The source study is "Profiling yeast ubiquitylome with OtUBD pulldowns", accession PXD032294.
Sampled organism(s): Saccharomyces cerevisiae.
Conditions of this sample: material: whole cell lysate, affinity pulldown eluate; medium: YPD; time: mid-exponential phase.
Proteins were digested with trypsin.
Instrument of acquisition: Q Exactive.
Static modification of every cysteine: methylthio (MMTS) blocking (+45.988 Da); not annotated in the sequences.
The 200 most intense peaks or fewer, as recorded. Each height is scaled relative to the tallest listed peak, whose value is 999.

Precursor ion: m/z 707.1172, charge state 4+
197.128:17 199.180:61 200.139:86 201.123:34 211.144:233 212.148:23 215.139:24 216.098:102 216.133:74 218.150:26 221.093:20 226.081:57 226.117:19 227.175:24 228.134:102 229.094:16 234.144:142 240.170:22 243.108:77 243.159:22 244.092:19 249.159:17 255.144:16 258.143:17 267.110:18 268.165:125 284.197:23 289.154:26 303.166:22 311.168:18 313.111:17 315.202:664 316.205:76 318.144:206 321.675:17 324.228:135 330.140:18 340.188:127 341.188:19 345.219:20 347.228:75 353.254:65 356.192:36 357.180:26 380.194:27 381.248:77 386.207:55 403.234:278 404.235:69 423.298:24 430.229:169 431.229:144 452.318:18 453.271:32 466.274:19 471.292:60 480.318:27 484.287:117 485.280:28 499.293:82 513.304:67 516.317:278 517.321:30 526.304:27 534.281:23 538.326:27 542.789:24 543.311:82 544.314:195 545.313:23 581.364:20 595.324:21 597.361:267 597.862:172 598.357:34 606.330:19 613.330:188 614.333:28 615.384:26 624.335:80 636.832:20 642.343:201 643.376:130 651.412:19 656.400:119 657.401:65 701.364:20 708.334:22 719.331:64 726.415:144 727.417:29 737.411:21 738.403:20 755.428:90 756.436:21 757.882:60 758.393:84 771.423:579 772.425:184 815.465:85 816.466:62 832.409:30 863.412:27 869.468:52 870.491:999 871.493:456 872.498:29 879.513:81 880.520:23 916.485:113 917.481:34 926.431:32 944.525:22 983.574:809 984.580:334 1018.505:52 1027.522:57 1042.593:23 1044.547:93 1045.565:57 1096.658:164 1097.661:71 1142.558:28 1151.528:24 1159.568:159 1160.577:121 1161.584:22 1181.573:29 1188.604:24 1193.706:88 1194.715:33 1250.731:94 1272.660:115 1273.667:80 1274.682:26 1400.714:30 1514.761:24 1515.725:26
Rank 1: SSKPLELNNTNINQLDQW(+3.99)IEHLSK
Reliability: 0.90
Modifications: oxidation to kynurenine on W18
Monoisotopic mass: 2824.4355 Da
Precursor error: +1.5 ppm
Bonds covered: 17 of 23
Protein: Serine/threonine-protein phosphatase PP2A-1 catalytic subunit (PPH21, P23594)
Taxon: Saccharomyces cerevisiae
Neutral mass: 2824.440 Da
Residues the ladder does not order: S1-K3, P4-L5, N9-T10, N11-I12, S23-K24
What each peak is: {"216.133": "y2-H2O+", "234.144": "y2+", "303.166": "b3+", "321.675": "b6++", "330.140": "internal-NNT", "340.188": "internal-PLE", "341.188": "internal-PLE iso1", "347.228": "y3+", "356.192": "internal-INQ", "380.194": "internal-IEH", "453.271": "internal-PLEL", "466.274": "y4-H2O+", "484.287": "y4+", "513.304": "b5+", "542.789": "b10++", "595.324": "y5-H2O+", "613.330": "y5+", "614.333": "y5+ iso1", "624.335": "b6-H2O+", "636.832": "y10++", "642.343": "b6+", "726.415": "y6+", "727.417": "y6+ iso1", "737.411": "b7-H2O+", "738.403": "b7-NH3+", "755.428": "b7+", "756.436": "b7+ iso1", "757.882": "y12++", "869.468": "b8+", "916.485": "y7+", "917.481": "y7+ iso1", "1027.522": "y8-NH3+", "1044.547": "y8+", "1142.558": "y9-NH3+", "1159.568": "y9+", "1160.577": "y9+ iso1", "1161.584": "y9+ iso2", "1181.573": "b11-NH3+", "1272.660": "y10+", "1273.667": "y10+ iso1", "1400.714": "y11+", "1514.761": "y12+"}